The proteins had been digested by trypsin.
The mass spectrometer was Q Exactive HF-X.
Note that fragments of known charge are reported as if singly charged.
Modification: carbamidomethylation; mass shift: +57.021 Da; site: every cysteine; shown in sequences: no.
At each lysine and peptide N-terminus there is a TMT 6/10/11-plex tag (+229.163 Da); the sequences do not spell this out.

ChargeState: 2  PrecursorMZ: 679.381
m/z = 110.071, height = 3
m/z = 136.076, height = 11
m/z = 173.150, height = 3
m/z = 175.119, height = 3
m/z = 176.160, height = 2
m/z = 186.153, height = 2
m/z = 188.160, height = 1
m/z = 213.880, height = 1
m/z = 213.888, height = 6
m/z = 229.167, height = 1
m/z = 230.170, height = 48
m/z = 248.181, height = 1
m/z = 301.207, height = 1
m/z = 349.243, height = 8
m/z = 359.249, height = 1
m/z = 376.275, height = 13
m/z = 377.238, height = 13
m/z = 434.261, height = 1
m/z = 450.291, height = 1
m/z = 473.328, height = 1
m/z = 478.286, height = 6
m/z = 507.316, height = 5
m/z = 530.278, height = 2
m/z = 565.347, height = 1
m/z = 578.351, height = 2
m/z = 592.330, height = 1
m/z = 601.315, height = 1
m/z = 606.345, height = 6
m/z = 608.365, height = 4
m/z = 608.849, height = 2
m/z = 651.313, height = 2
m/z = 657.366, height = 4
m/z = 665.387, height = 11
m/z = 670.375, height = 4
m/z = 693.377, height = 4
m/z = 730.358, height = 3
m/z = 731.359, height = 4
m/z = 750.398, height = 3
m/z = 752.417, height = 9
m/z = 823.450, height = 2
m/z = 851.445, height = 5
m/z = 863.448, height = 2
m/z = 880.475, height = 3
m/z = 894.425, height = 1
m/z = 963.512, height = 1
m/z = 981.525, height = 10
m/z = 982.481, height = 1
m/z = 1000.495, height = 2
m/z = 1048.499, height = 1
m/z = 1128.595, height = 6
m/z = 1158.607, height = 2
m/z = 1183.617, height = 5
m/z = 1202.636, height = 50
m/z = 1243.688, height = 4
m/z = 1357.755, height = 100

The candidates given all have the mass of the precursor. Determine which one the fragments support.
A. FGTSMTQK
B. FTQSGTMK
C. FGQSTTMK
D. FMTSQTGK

FTQSGTMK, candidate B.

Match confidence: confident
Explained peaks: 376.275 (y1 +K) | 507.316 (y2 +M) | 608.365 (y3 +T) | 665.387 (y4 +G) | 752.417 (y5 +S) | 880.475 (y6 +Q) | 981.525 (y7 +T) | 377.238 (b1 +F) | 478.286 (b2 +T) | 606.345 (b3 +Q) | 693.377 (b4 +S) | 750.398 (b5 +G) | 851.445 (b6 +T) | 982.481 (b7 +M) | 359.249 (y1-NH3) | 863.448 (y6-NH3) | 963.512 (y7-H2O) | 349.243 (a1) | 450.291 (a2) | 578.351 (a3) | 823.450 (a6) | 670.375 (precursor-H2O++) | 1357.755 (precursor) | 230.170 (cleaved tag)